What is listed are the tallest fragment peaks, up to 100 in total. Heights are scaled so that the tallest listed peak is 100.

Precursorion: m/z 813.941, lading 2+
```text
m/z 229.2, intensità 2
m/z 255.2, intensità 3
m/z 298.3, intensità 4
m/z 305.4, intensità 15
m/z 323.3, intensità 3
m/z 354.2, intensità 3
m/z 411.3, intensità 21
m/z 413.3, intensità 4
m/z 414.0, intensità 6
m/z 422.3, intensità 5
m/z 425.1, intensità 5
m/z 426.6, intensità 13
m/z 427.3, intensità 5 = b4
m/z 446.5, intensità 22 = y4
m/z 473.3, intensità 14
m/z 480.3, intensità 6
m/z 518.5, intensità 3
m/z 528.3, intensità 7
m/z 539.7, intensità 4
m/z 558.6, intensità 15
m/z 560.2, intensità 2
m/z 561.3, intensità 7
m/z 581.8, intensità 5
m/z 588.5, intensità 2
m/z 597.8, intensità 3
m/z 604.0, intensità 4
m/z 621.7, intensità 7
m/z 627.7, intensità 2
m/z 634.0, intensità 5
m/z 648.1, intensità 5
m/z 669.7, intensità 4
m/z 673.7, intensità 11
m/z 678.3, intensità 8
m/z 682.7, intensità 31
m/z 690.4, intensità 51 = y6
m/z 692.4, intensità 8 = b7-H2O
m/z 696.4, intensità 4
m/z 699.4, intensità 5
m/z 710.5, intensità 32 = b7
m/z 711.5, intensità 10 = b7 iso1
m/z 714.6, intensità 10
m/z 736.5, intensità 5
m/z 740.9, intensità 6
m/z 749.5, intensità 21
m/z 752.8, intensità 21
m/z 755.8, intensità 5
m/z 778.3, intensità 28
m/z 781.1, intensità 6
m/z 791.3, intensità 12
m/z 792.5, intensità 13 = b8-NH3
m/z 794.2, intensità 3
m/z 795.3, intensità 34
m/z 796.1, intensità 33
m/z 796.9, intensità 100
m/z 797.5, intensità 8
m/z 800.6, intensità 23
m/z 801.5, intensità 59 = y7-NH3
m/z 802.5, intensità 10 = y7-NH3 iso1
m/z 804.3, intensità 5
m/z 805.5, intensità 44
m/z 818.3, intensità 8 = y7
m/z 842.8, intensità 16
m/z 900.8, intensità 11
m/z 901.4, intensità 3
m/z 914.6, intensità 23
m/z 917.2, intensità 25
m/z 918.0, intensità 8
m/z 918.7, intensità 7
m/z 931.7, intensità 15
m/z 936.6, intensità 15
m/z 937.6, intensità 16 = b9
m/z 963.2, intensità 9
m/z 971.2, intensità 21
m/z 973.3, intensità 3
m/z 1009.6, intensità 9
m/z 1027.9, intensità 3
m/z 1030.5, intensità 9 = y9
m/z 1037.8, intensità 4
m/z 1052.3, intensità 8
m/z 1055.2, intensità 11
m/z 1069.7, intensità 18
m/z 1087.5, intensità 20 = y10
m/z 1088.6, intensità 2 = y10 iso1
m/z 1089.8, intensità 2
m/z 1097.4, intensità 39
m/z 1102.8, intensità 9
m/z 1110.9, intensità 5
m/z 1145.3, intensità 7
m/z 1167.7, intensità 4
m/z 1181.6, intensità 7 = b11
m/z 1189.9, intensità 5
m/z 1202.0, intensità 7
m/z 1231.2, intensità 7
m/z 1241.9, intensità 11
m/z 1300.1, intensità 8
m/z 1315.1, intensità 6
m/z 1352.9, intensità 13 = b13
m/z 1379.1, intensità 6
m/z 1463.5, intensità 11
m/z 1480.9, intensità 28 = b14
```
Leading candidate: N[+0.9840]VIVLGLVQDENGQK
Certainty: 98%
Monoisotopic mass: 1625.8625 Da | Share of listed intensity explained: 25% | Backbone bonds with an ion: 9 of 14 | From protein: Isoleucine--tRNA ligase (ileS, A0A1M6B3W7) | Protein's organism: Butyrivibrio fibrisolvens | Neutral mass: 1625.867 Da

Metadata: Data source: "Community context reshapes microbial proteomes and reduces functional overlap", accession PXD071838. Digestion: trypsin. Precursor fragmentation: CID. MS2 resolution: low (0.5 m/z tolerance).